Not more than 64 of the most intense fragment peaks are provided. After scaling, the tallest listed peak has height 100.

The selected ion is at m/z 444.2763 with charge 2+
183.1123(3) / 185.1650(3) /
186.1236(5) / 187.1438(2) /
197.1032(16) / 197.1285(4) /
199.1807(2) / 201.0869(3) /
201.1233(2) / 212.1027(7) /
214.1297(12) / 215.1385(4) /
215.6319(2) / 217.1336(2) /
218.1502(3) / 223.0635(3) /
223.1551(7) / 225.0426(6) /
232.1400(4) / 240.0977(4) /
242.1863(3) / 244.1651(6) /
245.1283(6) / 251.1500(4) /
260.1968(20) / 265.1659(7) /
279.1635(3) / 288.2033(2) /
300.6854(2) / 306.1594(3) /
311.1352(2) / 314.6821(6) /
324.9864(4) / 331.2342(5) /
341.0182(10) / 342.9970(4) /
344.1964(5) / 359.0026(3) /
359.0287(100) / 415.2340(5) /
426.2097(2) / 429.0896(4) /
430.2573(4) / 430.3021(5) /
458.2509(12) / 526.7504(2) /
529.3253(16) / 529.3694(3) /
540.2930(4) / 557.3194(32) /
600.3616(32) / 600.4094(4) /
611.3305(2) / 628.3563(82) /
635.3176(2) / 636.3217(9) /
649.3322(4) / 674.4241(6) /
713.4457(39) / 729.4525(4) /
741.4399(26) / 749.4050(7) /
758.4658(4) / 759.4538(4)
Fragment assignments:
y2 +LK	260.1968
y3 +A	331.2342
y4 +V	430.3021
y6 +PF	674.4241
b2 +GR	214.1297
b4 +PF	458.2509
b5 +V	557.3194
b5++	279.1635
b6 +A	628.3563
b6++	314.6821
b7 +L	741.4399
y2-H2O	242.1863
b2-NH3	197.1032
b5-NH3	540.2930
b6-NH3	611.3305
a4	430.2573
a5	529.3253
a6	600.3616
a7	713.4457
int PFV	344.1964
int PFVA	415.2340
Sequence: GRPFVALK
Posterior probability: 99%
Other candidates: n/a
Formula: C42H70N12O9; Calculated monoisotopic mass: 886.5389 Da; Cleavages seen: 5 of 7; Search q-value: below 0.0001; Source protein: Riboflavin biosynthesis protein RibD (ribD, Q8KEE2); Residues: 157-164; Residues whose order the peaks leave open: G1-R2, P3-F4

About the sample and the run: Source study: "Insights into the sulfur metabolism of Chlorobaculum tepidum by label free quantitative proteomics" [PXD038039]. The biological source of the sample is Chlorobaculum tepidum TLS. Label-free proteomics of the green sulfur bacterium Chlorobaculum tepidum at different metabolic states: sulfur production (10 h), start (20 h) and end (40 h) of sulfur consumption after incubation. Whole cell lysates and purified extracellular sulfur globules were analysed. Conditions of this sample: material: whole cell lysate; time: 40 hours post incubation. enzyme=trypsin. Method used for fragmentation: HCD.